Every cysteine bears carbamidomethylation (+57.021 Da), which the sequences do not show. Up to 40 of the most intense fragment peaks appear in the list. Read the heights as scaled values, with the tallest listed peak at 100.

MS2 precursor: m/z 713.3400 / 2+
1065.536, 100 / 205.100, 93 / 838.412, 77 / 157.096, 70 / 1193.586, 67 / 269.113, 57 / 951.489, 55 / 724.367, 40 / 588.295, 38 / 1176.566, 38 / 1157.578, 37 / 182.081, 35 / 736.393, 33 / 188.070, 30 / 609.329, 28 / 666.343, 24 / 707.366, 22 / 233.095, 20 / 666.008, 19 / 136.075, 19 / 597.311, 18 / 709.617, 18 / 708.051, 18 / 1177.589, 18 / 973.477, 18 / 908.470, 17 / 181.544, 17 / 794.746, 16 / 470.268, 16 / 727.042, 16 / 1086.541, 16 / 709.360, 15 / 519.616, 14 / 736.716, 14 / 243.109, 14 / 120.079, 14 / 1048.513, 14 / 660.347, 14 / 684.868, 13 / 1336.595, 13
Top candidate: TMQNLNDRLASY
Reliability: 99%
Modified residues: none; Calculated monoisotopic mass: 1424.6718 Da; Precursor error: -4.5 ppm; Share of listed intensity explained: 61%; Cleavages seen: 9 of 11; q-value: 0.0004; Precursor neutral mass: 1424.665 Da; Order not shown by the fragments: T1-M2, R8-L9
Assignments:
1065.536, 100 <y9> / 205.100, 93 <a2> / 838.412, 77 <y7> / 157.096, 70 <unassigned> / 1193.586, 67 <y10> / 269.113, 57 <y2> / 951.489, 55 <y8> / 724.367, 40 <y6> / 588.295, 38 <y10-H2O++> / 1176.566, 38 <y10-NH3> / 1157.578, 37 <b10> / 182.081, 35 <y1> / 736.393, 33 <unassigned> / 188.070, 30 <unassigned> / 609.329, 28 <y5> / 666.343, 24 <unassigned> / 707.366, 22 <unassigned> / 233.095, 20 <b2> / 666.008, 19 <unassigned> / 136.075, 19 <Y immonium> / 597.311, 18 <unassigned> / 709.617, 18 <unassigned> / 708.051, 18 <unassigned> / 1177.589, 18 <unassigned> / 973.477, 18 <unassigned> / 908.470, 17 <unassigned> / 181.544, 17 <unassigned> / 794.746, 16 <unassigned> / 470.268, 16 <unassigned> / 727.042, 16 <unassigned> / 1086.541, 16 <b9> / 709.360, 15 <unassigned> / 519.616, 14 <unassigned> / 736.716, 14 <unassigned> / 243.109, 14 <int QN> / 120.079, 14 <unassigned> / 1048.513, 14 <y9-NH3> / 660.347, 14 <unassigned> / 684.868, 13 <unassigned> / 1336.595, 13 <unassigned>

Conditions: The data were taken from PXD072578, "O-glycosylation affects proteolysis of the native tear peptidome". Sample origin: Homo sapiens. Endogenous (native) tear fluid peptides were profiled to characterise circulating O-glycopeptides and how O-glycan proximity affects proteolytic cleavage. Tear fluid from two individual donors and one pooled sample was analysed label-free without enzymatic digestion. Conditions of this sample: material: tear fluid; extract: endogenous peptides (10 kDa filtrate). Sample preparation did not include digestion with a protease. Peptides were fragmented with HCD and the spectra were recorded on Orbitrap Eclipse.